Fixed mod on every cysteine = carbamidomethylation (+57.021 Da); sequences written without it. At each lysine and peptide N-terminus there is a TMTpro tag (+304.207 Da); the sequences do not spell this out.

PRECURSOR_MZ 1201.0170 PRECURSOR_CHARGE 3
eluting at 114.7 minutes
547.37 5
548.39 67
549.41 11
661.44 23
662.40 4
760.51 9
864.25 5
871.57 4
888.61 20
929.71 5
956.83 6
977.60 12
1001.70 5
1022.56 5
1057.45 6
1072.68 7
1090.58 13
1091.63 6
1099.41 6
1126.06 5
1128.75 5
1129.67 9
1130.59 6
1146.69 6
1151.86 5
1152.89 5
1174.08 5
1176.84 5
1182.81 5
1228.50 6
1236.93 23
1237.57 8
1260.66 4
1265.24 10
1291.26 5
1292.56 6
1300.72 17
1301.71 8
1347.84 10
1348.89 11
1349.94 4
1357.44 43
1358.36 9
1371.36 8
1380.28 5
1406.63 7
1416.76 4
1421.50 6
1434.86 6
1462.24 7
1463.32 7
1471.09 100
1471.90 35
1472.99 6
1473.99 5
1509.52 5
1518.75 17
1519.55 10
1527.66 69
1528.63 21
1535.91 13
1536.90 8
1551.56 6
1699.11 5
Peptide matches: {"NEGVSSVLLGSSTPEQLIENLGAIQVLPK": "90%"}
Modifications: only the fixed ones
Formula: C147[13C]14H272N36[15N]4O51
Calculated monoisotopic mass: 3600.0271 Da
Precursor error: +0.6 ppm
Bonds covered: 12 of 28
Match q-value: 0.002
Protein: Voltage-gated potassium channel subunit beta-1 (KCNAB1, Q14722)
Stretches of unproven order: N1-V7, L9-G10, P14-L21, L27-K29
Identified fragments: 661.44 = y3 | 760.51 = y4 | 888.61 = y5 | 1001.70 = y6 | 1129.67 = y8 | 977.60 = b7 | 1090.58 = b8 | 1260.66 = b10 | 1347.84 = b11 | 1434.86 = b12 | 1535.91 = b13 | 1236.93 = b21++ | 1265.24 = b22++ | 1300.72 = b23++ | 1357.44 = b24++ | 1421.50 = b25++ | 1471.09 = b26++ | 871.57 = y5-NH3 | 1416.76 = b12-H2O | 548.39 = y2 or b2 | 1527.66 = y27++ or b27++ | 662.40 = y3 M+1 | 1091.63 = b8 M+1 | 1130.59 = y8 M+1 | 1536.90 = b13 M+1

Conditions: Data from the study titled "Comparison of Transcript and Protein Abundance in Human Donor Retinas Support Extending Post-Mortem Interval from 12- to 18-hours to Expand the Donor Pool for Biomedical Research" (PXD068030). The specimen is from Homo sapiens. The sample: material: retina (macular punch inferior to fovea); mixed in multiplex: post-mortem interval 12 h and 18 h, 7 donors; fraction: high pH fraction 33% acetonitrile. Digest: trypsin. Acquired on Orbitrap Eclipse with CID. Fragment m/z values are accurate only to about 0.5.